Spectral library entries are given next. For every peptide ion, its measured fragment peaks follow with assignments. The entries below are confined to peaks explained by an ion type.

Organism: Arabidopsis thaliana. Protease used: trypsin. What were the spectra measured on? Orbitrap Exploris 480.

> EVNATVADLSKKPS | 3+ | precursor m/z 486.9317
mz[102.056]=0.10 "a1+"
mz[201.121]=1.00 "a2+"
mz[203.103]=0.54 "y2+"
mz[211.108]=0.24 "b2-H2O+"
mz[229.119]=0.12 "b2+"
mz[325.151]=0.41 "b3-H2O+"
mz[330.208]=0.09 "y6++"
mz[331.198]=0.16 "y3+"
mz[344.229]=0.10 "int. SKK"
mz[423.239]=0.39 "y8++"
mz[459.289]=0.12 "y4+"
mz[472.775]=0.31 "y9++"
mz[523.298]=0.30 "y10++"
mz[546.322]=0.20 "y5+"
mz[558.817]=0.17 "y11++"
mz[607.326]=0.10 "y12-NH3++"
mz[615.838]=0.15 "y12++"
mz[659.408]=0.12 "y6+"
mz[774.436]=0.19 "y7+"
mz[845.473]=0.38 "y8+"
mz[944.541]=0.09 "y9+"
mz[1028.571]=0.06 "y10-NH3+"
mz[1045.586]=0.07 "y10+"
P(correct): 99%

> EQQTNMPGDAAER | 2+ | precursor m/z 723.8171
mz[101.071]=0.08 "Imm-Q"
mz[175.119]=0.09 "y1+"
mz[230.114]=0.06 "a2+"
mz[240.098]=0.19 "b2-H2O+"
mz[258.109]=0.09 "b2+"
mz[270.108]=0.02 "int. PGD"
mz[304.161]=0.02 "y2+"
mz[341.146]=0.02 "int. PGDA"
mz[344.156]=0.03 "int. QTN"
mz[358.172]=0.03 "y7++"
mz[368.155]=0.13 "b3-H2O+"
mz[375.200]=0.05 "y3+"
mz[386.168]=0.04 "b3+"
mz[446.236]=0.17 "y4+"
mz[469.205]=0.07 "b4-H2O+"
mz[586.262]=0.04 "y11-H2O++"
mz[618.283]=0.05 "y6+"
mz[715.338]=1.00 "y7+"
mz[846.376]=0.22 "y8+"
mz[943.392]=0.02 "y9-NH3+"
mz[960.420]=0.22 "y9+"
mz[1043.455]=0.02 "y10-H2O+"
mz[1061.469]=0.24 "y10+"
mz[1172.494]=0.06 "y11-NH3+"
mz[1189.524]=0.13 "y11+"
P(correct): 99%